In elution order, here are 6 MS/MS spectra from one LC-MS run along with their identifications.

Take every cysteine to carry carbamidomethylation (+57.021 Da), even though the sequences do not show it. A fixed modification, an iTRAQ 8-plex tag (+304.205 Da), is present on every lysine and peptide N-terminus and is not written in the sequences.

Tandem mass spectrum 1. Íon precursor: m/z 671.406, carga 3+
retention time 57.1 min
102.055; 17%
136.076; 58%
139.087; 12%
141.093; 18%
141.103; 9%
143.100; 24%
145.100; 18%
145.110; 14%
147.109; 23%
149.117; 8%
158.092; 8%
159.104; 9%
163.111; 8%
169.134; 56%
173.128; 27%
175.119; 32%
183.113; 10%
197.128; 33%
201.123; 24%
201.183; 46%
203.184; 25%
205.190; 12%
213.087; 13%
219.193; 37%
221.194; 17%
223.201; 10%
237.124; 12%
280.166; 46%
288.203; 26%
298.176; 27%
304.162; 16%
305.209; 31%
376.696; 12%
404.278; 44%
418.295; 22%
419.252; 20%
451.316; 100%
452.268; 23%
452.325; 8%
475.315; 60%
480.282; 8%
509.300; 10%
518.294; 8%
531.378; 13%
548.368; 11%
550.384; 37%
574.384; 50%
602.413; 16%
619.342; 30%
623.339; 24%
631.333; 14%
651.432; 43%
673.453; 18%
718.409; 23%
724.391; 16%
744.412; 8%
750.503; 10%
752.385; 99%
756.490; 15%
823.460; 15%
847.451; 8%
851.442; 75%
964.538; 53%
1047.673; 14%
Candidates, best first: {"FGNEVIPVTVTVK picked at isotope +1": 0.99}
Share of listed intensity explained: 32%
Ion assignments:
102.055; 17% (imm E)
136.076; 58% (unassigned)
139.087; 12% (unassigned)
141.093; 18% (unassigned)
141.103; 9% (unassigned)
143.100; 24% (unassigned)
145.100; 18% (unassigned)
145.110; 14% (unassigned)
147.109; 23% (unassigned)
149.117; 8% (unassigned)
158.092; 8% (unassigned)
159.104; 9% (unassigned)
163.111; 8% (unassigned)
169.134; 56% (unassigned)
173.128; 27% (unassigned)
175.119; 32% (unassigned)
183.113; 10% (unassigned)
197.128; 33% (unassigned)
201.123; 24% (unassigned)
201.183; 46% (unassigned)
203.184; 25% (unassigned)
205.190; 12% (unassigned)
213.087; 13% (unassigned)
219.193; 37% (unassigned)
221.194; 17% (unassigned)
223.201; 10% (unassigned)
237.124; 12% (unassigned)
280.166; 46% (PVT-H2O internal)
288.203; 26% (unassigned)
298.176; 27% (PVT internal)
304.162; 16% (unassigned)
305.209; 31% (whole tag)
376.696; 12% (unassigned)
404.278; 44% (unassigned)
418.295; 22% (unassigned)
419.252; 20% (unassigned)
451.316; 100% (y1)
452.268; 23% (unassigned)
452.325; 8% (unassigned)
475.315; 60% (unassigned)
480.282; 8% (unassigned)
509.300; 10% (b2)
518.294; 8% (unassigned)
531.378; 13% (unassigned)
548.368; 11% (unassigned)
550.384; 37% (y2)
574.384; 50% (unassigned)
602.413; 16% (unassigned)
619.342; 30% (unassigned)
623.339; 24% (b3)
631.333; 14% (unassigned)
651.432; 43% (y3)
673.453; 18% (unassigned)
718.409; 23% (unassigned)
724.391; 16% (a4)
744.412; 8% (unassigned)
750.503; 10% (y4)
752.385; 99% (b4)
756.490; 15% (unassigned)
823.460; 15% (unassigned)
847.451; 8% (unassigned)
851.442; 75% (unassigned)
964.538; 53% (b6)
1047.673; 14% (y7)

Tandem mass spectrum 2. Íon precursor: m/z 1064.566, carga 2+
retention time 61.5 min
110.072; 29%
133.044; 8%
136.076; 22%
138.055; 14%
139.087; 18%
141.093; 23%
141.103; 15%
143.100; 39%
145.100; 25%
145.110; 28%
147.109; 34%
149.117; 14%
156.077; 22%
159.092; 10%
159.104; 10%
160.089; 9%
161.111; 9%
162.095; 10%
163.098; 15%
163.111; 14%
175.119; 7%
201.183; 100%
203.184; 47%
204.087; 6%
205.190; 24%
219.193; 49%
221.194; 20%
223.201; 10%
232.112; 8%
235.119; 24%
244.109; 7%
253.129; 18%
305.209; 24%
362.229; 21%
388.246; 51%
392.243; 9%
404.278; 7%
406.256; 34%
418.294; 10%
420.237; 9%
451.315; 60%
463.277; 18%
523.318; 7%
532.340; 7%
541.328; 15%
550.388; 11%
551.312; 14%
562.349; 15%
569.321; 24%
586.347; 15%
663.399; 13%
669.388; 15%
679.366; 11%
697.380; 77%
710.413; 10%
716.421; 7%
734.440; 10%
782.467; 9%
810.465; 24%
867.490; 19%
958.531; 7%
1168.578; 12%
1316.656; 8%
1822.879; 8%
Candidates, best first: {"TYQIGWDTFCVK picked at isotope +2": 0.99}
Share of listed intensity explained: 33%
Ion assignments:
110.072; 29% (unassigned)
133.044; 8% (imm C(cam))
136.076; 22% (imm Y)
138.055; 14% (unassigned)
139.087; 18% (unassigned)
141.093; 23% (unassigned)
141.103; 15% (unassigned)
143.100; 39% (unassigned)
145.100; 25% (unassigned)
145.110; 28% (unassigned)
147.109; 34% (unassigned)
149.117; 14% (unassigned)
156.077; 22% (unassigned)
159.092; 10% (imm W)
159.104; 10% (unassigned)
160.089; 9% (unassigned)
161.111; 9% (unassigned)
162.095; 10% (unassigned)
163.098; 15% (unassigned)
163.111; 14% (unassigned)
175.119; 7% (unassigned)
201.183; 100% (unassigned)
203.184; 47% (unassigned)
204.087; 6% (unassigned)
205.190; 24% (unassigned)
219.193; 49% (unassigned)
221.194; 20% (unassigned)
223.201; 10% (unassigned)
232.112; 8% (unassigned)
235.119; 24% (unassigned)
244.109; 7% (unassigned)
253.129; 18% (unassigned)
305.209; 24% (whole tag)
362.229; 21% (unassigned)
388.246; 51% (unassigned)
392.243; 9% (unassigned)
404.278; 7% (unassigned)
406.256; 34% (b1)
418.294; 10% (unassigned)
420.237; 9% (unassigned)
451.315; 60% (y1)
463.277; 18% (unassigned)
523.318; 7% (unassigned)
532.340; 7% (unassigned)
541.328; 15% (a2)
550.388; 11% (y2)
551.312; 14% (b2-H2O)
562.349; 15% (unassigned)
569.321; 24% (b2)
586.347; 15% (unassigned)
663.399; 13% (unassigned)
669.388; 15% (a3)
679.366; 11% (b3-H2O)
697.380; 77% (b3)
710.413; 10% (y3)
716.421; 7% (unassigned)
734.440; 10% (unassigned)
782.467; 9% (a4)
810.465; 24% (b4)
867.490; 19% (b5)
958.531; 7% (y5)
1168.578; 12% (b7)
1316.656; 8% (y8)
1822.879; 8% (unassigned)

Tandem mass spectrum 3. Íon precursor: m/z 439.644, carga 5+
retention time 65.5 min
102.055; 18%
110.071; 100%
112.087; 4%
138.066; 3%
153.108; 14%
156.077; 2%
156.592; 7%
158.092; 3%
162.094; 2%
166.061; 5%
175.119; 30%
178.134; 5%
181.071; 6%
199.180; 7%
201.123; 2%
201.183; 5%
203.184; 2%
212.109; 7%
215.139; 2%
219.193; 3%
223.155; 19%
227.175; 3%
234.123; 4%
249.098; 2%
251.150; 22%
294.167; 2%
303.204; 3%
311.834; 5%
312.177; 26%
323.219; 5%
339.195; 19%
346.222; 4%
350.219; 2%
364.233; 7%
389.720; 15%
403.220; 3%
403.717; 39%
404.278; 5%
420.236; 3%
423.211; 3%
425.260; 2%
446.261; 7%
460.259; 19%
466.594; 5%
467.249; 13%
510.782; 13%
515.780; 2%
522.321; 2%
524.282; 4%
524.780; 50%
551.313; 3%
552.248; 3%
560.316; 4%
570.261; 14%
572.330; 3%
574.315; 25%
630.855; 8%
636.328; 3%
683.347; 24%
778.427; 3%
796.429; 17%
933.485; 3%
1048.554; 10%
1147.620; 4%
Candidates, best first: {"TRDELEVIHLIEEHR picked at isotope +1": 0.99}
Share of listed intensity explained: 79%
Ion assignments:
102.055; 18% (imm E)
110.071; 100% (imm H)
112.087; 4% (imm R-NH3)
138.066; 3% (unassigned)
153.108; 14% (unassigned)
156.077; 2% (unassigned)
156.592; 7% (y2^2)
158.092; 3% (y1-NH3)
162.094; 2% (unassigned)
166.061; 5% (unassigned)
175.119; 30% (y1)
178.134; 5% (unassigned)
181.071; 6% (unassigned)
199.180; 7% (LI-CO internal)
201.123; 2% (unassigned)
201.183; 5% (unassigned)
203.184; 2% (unassigned)
212.109; 7% (y3-H2O^2)
215.139; 2% (unassigned)
219.193; 3% (unassigned)
223.155; 19% (IH-CO internal)
227.175; 3% (LI internal)
234.123; 4% (unassigned)
249.098; 2% (unassigned)
251.150; 22% (IH internal)
294.167; 2% (y2-H2O)
303.204; 3% (unassigned)
311.834; 5% (y7^3)
312.177; 26% (y2)
323.219; 5% (unassigned)
339.195; 19% (b3^2)
346.222; 4% (unassigned)
350.219; 2% (VIH internal)
364.233; 7% (IHL internal)
389.720; 15% (unassigned)
403.220; 3% (unassigned)
403.717; 39% (b4^2)
404.278; 5% (unassigned)
420.236; 3% (unassigned)
423.211; 3% (y3-H2O)
425.260; 2% (unassigned)
446.261; 7% (unassigned)
460.259; 19% (b5^2)
466.594; 5% (b9^3)
467.249; 13% (y7^2)
510.782; 13% (unassigned)
515.780; 2% (b6-H2O^2)
522.321; 2% (unassigned)
524.282; 4% (unassigned)
524.780; 50% (b6^2)
551.313; 3% (unassigned)
552.248; 3% (y4-H2O)
560.316; 4% (unassigned)
570.261; 14% (y4)
572.330; 3% (unassigned)
574.315; 25% (b7^2)
630.855; 8% (b8^2)
636.328; 3% (unassigned)
683.347; 24% (y5)
778.427; 3% (y6-H2O)
796.429; 17% (y6)
933.485; 3% (y7)
1048.554; 10% (b6)
1147.620; 4% (b7)

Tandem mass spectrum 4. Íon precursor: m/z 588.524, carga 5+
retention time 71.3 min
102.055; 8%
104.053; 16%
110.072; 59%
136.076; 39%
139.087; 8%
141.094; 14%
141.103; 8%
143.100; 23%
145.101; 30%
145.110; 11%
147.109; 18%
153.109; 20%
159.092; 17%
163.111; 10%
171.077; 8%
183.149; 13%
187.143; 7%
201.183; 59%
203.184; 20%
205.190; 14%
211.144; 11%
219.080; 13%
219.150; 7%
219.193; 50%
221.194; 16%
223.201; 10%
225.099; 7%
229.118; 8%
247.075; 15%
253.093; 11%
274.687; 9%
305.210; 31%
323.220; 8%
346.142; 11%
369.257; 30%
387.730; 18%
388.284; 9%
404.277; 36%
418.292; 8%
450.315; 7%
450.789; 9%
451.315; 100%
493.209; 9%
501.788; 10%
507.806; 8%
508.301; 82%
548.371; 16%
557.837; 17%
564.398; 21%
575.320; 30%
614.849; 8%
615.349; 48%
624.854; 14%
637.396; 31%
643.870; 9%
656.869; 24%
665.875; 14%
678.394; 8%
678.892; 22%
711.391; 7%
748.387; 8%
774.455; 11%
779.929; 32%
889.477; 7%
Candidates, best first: {"KYDVDTLDMVFLDHWK picked at isotope +1": 0.99}
Share of listed intensity explained: 56%
Ion assignments:
102.055; 8% (unassigned)
104.053; 16% (imm M)
110.072; 59% (imm H)
136.076; 39% (imm Y)
139.087; 8% (unassigned)
141.094; 14% (unassigned)
141.103; 8% (unassigned)
143.100; 23% (unassigned)
145.101; 30% (unassigned)
145.110; 11% (unassigned)
147.109; 18% (unassigned)
153.109; 20% (unassigned)
159.092; 17% (imm W)
163.111; 10% (unassigned)
171.077; 8% (unassigned)
183.149; 13% (unassigned)
187.143; 7% (unassigned)
201.183; 59% (unassigned)
203.184; 20% (unassigned)
205.190; 14% (unassigned)
211.144; 11% (unassigned)
219.080; 13% (DM-CO internal)
219.150; 7% (unassigned)
219.193; 50% (unassigned)
221.194; 16% (unassigned)
223.201; 10% (unassigned)
225.099; 7% (DH-CO internal)
229.118; 8% (LD internal)
247.075; 15% (DM internal)
253.093; 11% (DH internal)
274.687; 9% (unassigned)
305.210; 31% (whole tag)
323.220; 8% (unassigned)
346.142; 11% (DMV internal)
369.257; 30% (b1^2)
387.730; 18% (y3^2)
388.284; 9% (unassigned)
404.277; 36% (unassigned)
418.292; 8% (unassigned)
450.315; 7% (unassigned)
450.789; 9% (b2^2)
451.315; 100% (y1)
493.209; 9% (DMVF internal)
501.788; 10% (y5^2)
507.806; 8% (unassigned)
508.301; 82% (b3^2)
548.371; 16% (unassigned)
557.837; 17% (b4^2)
564.398; 21% (unassigned)
575.320; 30% (y6^2)
614.849; 8% (unassigned)
615.349; 48% (b5^2)
624.854; 14% (y7^2)
637.396; 31% (y2)
643.870; 9% (unassigned)
656.869; 24% (b6-H2O^2)
665.875; 14% (b6^2)
678.394; 8% (unassigned)
678.892; 22% (unassigned)
711.391; 7% (unassigned)
748.387; 8% (unassigned)
774.455; 11% (y3)
779.929; 32% (b8^2)
889.477; 7% (y4)

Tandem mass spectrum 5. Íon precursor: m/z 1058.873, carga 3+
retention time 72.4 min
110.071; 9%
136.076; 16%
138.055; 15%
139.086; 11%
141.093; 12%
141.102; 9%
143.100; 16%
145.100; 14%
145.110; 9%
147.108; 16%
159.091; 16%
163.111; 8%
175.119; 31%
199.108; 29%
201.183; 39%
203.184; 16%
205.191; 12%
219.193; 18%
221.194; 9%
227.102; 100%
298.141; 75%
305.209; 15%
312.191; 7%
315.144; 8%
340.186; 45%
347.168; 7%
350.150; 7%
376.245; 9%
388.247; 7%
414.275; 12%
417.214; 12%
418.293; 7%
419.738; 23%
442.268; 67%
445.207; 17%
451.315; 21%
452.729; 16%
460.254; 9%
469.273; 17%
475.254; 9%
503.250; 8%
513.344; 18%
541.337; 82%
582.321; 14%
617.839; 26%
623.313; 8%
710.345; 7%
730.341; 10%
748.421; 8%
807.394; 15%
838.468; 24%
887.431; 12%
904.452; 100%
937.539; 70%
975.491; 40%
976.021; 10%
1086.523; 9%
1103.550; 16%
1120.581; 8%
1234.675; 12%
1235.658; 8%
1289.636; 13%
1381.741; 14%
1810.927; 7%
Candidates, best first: {"HVPEAVPEAFPELYWQAPPSYLGDR picked at isotope +2": 0.99}
Share of listed intensity explained: 74%
Ion assignments:
110.071; 9% (imm H)
136.076; 16% (imm Y)
138.055; 15% (unassigned)
139.086; 11% (unassigned)
141.093; 12% (unassigned)
141.102; 9% (unassigned)
143.100; 16% (unassigned)
145.100; 14% (unassigned)
145.110; 9% (unassigned)
147.108; 16% (unassigned)
159.091; 16% (imm W)
163.111; 8% (unassigned)
175.119; 31% (y1)
199.108; 29% (PE-CO internal)
201.183; 39% (unassigned)
203.184; 16% (unassigned)
205.191; 12% (unassigned)
219.193; 18% (unassigned)
221.194; 9% (unassigned)
227.102; 100% (PE internal)
298.141; 75% (PEA internal)
305.209; 15% (unassigned)
312.191; 7% (unassigned)
315.144; 8% (WQ internal)
340.186; 45% (PEL internal)
347.168; 7% (y3)
350.150; 7% (YW internal)
376.245; 9% (unassigned)
388.247; 7% (unassigned)
414.275; 12% (a1)
417.214; 12% (unassigned)
418.293; 7% (unassigned)
419.738; 23% (b5^2)
442.268; 67% (b1)
445.207; 17% (PEAF internal)
451.315; 21% (unassigned)
452.729; 16% (y8^2)
460.254; 9% (y4)
469.273; 17% (b6^2)
475.254; 9% (unassigned)
503.250; 8% (PELY internal)
513.344; 18% (a2)
541.337; 82% (b2)
582.321; 14% (b8^2)
617.839; 26% (b9^2)
623.313; 8% (y5)
710.345; 7% (y6)
730.341; 10% (unassigned)
748.421; 8% (unassigned)
807.394; 15% (y7)
838.468; 24% (b5)
887.431; 12% (y8-NH3)
904.452; 100% (y8)
937.539; 70% (b6)
975.491; 40% (y9)
976.021; 10% (unassigned)
1086.523; 9% (y10-NH3)
1103.550; 16% (y10)
1120.581; 8% (unassigned)
1234.675; 12% (b9)
1235.658; 8% (unassigned)
1289.636; 13% (y11)
1381.741; 14% (b10)
1810.927; 7% (unassigned)

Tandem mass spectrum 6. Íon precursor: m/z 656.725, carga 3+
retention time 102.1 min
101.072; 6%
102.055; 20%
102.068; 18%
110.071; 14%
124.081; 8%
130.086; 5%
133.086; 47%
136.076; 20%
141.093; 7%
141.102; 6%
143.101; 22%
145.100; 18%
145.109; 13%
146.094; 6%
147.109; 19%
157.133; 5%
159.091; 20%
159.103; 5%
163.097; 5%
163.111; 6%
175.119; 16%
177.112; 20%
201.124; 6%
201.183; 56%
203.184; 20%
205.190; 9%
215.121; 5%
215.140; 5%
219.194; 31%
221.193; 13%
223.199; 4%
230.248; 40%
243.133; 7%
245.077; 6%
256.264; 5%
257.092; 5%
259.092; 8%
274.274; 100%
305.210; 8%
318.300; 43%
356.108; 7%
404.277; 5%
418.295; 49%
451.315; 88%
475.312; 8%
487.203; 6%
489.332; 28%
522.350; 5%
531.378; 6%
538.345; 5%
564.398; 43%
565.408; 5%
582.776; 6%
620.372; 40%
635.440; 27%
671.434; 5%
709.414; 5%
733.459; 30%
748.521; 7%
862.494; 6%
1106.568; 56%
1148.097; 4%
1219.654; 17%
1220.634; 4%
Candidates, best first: {"LAMLEEDLLALK picked at isotope +1": 0.99}
Share of listed intensity explained: 37%
Ion assignments:
101.072; 6% (unassigned)
102.055; 20% (imm E)
102.068; 18% (unassigned)
110.071; 14% (unassigned)
124.081; 8% (unassigned)
130.086; 5% (unassigned)
133.086; 47% (unassigned)
136.076; 20% (unassigned)
141.093; 7% (unassigned)
141.102; 6% (unassigned)
143.101; 22% (unassigned)
145.100; 18% (unassigned)
145.109; 13% (unassigned)
146.094; 6% (unassigned)
147.109; 19% (unassigned)
157.133; 5% (unassigned)
159.091; 20% (unassigned)
159.103; 5% (unassigned)
163.097; 5% (unassigned)
163.111; 6% (unassigned)
175.119; 16% (unassigned)
177.112; 20% (unassigned)
201.124; 6% (unassigned)
201.183; 56% (unassigned)
203.184; 20% (unassigned)
205.190; 9% (unassigned)
215.121; 5% (unassigned)
215.140; 5% (unassigned)
219.194; 31% (unassigned)
221.193; 13% (unassigned)
223.199; 4% (unassigned)
230.248; 40% (unassigned)
243.133; 7% (unassigned)
245.077; 6% (unassigned)
256.264; 5% (unassigned)
257.092; 5% (unassigned)
259.092; 8% (unassigned)
274.274; 100% (unassigned)
305.210; 8% (whole tag)
318.300; 43% (unassigned)
356.108; 7% (unassigned)
404.277; 5% (unassigned)
418.295; 49% (b1)
451.315; 88% (y1)
475.312; 8% (unassigned)
487.203; 6% (LEED internal)
489.332; 28% (b2)
522.350; 5% (unassigned)
531.378; 6% (unassigned)
538.345; 5% (unassigned)
564.398; 43% (y2)
565.408; 5% (unassigned)
582.776; 6% (unassigned)
620.372; 40% (b3)
635.440; 27% (y3)
671.434; 5% (unassigned)
709.414; 5% (unassigned)
733.459; 30% (b4)
748.521; 7% (y4)
862.494; 6% (b5)
1106.568; 56% (b7)
1148.097; 4% (unassigned)
1219.654; 17% (b8)
1220.634; 4% (unassigned)

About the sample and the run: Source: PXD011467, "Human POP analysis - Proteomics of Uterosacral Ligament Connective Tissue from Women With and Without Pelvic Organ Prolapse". Organism of origin: Homo sapiens. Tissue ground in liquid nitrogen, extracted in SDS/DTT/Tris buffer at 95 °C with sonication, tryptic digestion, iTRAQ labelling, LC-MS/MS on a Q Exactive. The sample: material: uterosacral ligament connective tissue. Proteins were cut into peptides with trypsin. Instrument of acquisition: Q Exactive.